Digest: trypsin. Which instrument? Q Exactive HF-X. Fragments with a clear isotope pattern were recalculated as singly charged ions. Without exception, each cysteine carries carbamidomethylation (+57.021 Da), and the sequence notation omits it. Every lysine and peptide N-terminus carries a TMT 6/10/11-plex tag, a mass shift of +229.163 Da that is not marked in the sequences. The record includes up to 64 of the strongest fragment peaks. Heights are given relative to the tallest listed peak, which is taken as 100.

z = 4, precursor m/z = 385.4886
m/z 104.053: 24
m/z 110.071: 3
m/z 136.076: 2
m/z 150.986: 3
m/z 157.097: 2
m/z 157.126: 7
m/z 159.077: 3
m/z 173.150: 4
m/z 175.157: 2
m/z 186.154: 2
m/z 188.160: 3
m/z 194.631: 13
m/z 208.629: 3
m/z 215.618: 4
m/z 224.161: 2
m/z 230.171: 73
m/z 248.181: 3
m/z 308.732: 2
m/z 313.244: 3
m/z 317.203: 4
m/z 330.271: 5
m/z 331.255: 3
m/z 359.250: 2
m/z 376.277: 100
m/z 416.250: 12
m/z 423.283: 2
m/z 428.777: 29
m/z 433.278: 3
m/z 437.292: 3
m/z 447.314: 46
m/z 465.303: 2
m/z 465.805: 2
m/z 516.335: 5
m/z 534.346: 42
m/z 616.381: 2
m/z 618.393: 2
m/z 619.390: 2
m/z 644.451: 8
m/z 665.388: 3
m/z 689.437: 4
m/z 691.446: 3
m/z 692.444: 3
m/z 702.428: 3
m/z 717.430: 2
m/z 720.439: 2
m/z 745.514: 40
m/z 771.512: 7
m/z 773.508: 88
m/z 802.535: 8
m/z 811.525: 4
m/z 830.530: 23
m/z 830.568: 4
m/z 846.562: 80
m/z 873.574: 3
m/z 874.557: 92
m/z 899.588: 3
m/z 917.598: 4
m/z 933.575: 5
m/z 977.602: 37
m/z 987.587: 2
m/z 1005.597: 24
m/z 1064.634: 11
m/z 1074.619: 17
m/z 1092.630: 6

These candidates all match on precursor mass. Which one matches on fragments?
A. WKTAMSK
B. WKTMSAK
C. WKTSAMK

B fits best.

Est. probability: 99%
Peaks accounted for: y1 (376.277), b3 (874.557), b2 (773.508), a3 (846.562), cleaved tag (230.171), y2 (447.314), y3 (534.346), a2 (745.514), a4 (977.602), b3-H2O²⁺ (428.777), imm M (104.053), b4 (1005.597), b5-H2O (1074.619), b1 (416.250), a5 (1064.634), b5 (1092.630), y3-H2O (516.335), internal SA (159.077), y4 (665.388), y1-NH3 (359.250), b4-H2O (987.587), y2²⁺ (224.161)